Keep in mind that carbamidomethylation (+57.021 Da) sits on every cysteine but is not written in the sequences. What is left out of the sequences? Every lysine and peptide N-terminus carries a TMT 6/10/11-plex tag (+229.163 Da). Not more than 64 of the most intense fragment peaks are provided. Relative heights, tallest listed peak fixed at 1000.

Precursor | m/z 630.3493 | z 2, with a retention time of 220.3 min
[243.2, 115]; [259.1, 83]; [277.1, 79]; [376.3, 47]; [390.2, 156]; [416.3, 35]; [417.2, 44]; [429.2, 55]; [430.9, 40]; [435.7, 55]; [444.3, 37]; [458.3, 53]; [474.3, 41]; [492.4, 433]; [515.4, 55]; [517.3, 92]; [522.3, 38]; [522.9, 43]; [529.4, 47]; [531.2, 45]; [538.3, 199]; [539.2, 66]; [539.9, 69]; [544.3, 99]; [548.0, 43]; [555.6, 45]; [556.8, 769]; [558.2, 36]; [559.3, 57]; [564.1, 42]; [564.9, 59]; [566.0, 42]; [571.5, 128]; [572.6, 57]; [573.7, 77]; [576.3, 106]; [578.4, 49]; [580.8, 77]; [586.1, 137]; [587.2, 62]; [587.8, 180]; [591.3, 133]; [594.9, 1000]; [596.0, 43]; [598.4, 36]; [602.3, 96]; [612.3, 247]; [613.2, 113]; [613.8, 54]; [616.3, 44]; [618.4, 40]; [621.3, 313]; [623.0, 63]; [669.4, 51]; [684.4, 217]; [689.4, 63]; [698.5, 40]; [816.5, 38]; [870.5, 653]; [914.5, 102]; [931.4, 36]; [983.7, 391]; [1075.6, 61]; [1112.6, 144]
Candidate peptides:
* VELLGELEE (secure, 99%)
Mods: only the fixed ones
Elemental formula: C53[13C]4H95N10[15N]O20
Share of listed intensity explained: 32%
Bond coverage: 7 of 8
Protein match: Phosphoserine phosphatase (Psph, Q5M819)
Position in protein: 217-225
Observed mass: 1258.684 Da
Specificity: one end was not made by the enzyme
Peak annotations: 277.1 -> y2 | 390.2 -> y3 | 576.3 -> y5 | 689.4 -> y6 | 931.4 -> y8 | 458.3 -> b2 | 571.5 -> b3 | 684.4 -> b4 | 870.5 -> b6 | 983.7 -> b7 | 1112.6 -> b8 | 259.1 -> y2-H2O | 558.2 -> y5-H2O | 621.3 -> precursor-H2O^2 | 572.6 -> b3 13C

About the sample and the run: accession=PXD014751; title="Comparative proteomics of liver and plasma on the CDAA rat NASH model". The sample was obtained from Rattus norvegicus. Experimental condition: strain: Han Wistar (RjHan:WI); time: 12 weeks on diet; diet: CDAA and CSAA animals mixed in one TMT plex. Protein digestion was performed with trypsin. Spectra from Orbitrap Fusion Lumos, fragmentation method CID. The fragment scans are low resolution (about ±0.5 m/z).